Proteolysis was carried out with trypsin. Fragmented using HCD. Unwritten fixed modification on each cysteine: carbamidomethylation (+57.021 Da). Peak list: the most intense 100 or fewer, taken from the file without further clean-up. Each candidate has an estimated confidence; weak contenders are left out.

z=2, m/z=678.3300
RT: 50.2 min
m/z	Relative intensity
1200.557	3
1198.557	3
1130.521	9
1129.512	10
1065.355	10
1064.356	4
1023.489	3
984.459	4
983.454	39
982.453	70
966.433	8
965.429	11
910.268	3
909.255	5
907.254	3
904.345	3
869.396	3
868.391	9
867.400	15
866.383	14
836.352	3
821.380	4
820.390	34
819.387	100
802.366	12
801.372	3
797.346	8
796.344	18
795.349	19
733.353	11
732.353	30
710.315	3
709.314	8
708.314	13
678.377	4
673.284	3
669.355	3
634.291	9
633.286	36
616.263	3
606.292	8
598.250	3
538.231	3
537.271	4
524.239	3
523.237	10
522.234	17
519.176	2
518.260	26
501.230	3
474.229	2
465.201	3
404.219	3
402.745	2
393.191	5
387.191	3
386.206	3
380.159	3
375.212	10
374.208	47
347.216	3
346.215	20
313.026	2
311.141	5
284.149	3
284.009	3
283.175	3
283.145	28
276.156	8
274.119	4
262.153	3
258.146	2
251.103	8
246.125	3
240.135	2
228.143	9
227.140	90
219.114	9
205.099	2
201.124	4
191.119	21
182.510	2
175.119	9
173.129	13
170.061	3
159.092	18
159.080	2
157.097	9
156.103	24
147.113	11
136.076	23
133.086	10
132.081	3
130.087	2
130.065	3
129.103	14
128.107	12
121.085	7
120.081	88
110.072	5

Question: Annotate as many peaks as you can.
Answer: 147.113 (y1 +K); 276.156 (y2 +E); 404.219 (y3 +Q); 518.260 (y4 +N); 633.286 (y5 +D); 732.353 (y6 +V); 819.387 (y7 +S); 982.453 (y8 +Y); 1129.512 (y9 +F); 1200.557 (y10 +A); 156.103 (b1 +[Acetyl]-L); 227.140 (b2 +A); 374.208 (b3 +F); 537.271 (b4 +Y); 129.103 (y1-H2O); 130.087 (y1-NH3); 258.146 (y2-H2O); 386.206 (y3-H2O); 387.191 (y3-NH3); 501.230 (y4-NH3); 616.263 (y5-NH3); 801.372 (y7-H2O); 802.366 (y7-NH3); 965.429 (y8-NH3); 606.292 (b5-H2O); 128.107 (a1); 346.215 (a3); 191.119 (int AF-CO); 219.114 (int AF); 251.103 (int YS); 283.145 (int FY-CO); 311.141 (int FY); 465.201 (int YSVD); 120.081 (imm F); 136.076 (imm Y); 121.085 (imm F 13C); 228.143 (b2 13C); 284.149 (int FY-CO 13C); 347.216 (a3 13C); 375.212 (b3 13C); 634.291 (y5 13C); 733.353 (y6 13C); 820.390 (y7 13C); 966.433 (y8-NH3 13C); 983.454 (y8 13C); 984.459 (y8 13C2); 1130.521 (y9 13C)

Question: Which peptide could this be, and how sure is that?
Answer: [Acetyl]-LAFYSVDNQEK - 99%

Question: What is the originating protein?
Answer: E3 ubiquitin-protein ligase RNF135 (RNF135, Q8IUD6), residues 387 to 397.

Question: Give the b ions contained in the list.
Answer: b1, b2, b3 and b4.

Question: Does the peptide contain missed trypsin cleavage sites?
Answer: The peptide contains none.

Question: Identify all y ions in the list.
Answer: y1, y2, y3, y4, y5, y6, y7, y8, y9 and y10.